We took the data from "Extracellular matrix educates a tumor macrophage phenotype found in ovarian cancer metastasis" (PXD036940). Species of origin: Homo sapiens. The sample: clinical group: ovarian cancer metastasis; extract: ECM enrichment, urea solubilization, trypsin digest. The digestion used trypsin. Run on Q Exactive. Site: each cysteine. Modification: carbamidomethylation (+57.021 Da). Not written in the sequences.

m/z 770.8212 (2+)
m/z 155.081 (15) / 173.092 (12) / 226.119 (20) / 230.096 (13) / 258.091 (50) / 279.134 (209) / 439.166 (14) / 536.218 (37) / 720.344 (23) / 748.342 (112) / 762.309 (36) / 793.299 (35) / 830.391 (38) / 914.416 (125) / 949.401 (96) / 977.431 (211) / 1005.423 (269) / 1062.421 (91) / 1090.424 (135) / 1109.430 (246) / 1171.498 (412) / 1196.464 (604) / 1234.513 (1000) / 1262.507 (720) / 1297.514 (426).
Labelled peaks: 279.134 (y2) | 439.166 (y3) | 536.218 (y4) | 793.299 (y6) | 949.401 (y7) | 1109.430 (y8) | 1196.464 (y9) | 1297.514 (y10) | 173.092 (b2) | 748.342 (b7) | 1005.423 (b9) | 1262.507 (b11) | 155.081 (b2-H2O) | 226.119 (b3-H2O) | 720.344 (a7) | 977.431 (a9) | 1234.513 (a11) | 762.309 (parent-NH3++) | 230.096 (int. PC-CO) | 258.091 (int. PC)
Suggested sequence: ATATSCRPCPCPY (near certain, 99%)
Explained intensity: 84% | Bonds covered: 9 of 12 | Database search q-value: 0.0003 | Organism: Homo sapiens | Precursor neutral mass: 1539.628 Da | Peptide ends: one end was not made by the enzyme | Stretches of unproven order: A1-T2, P8-C9, P12-Y13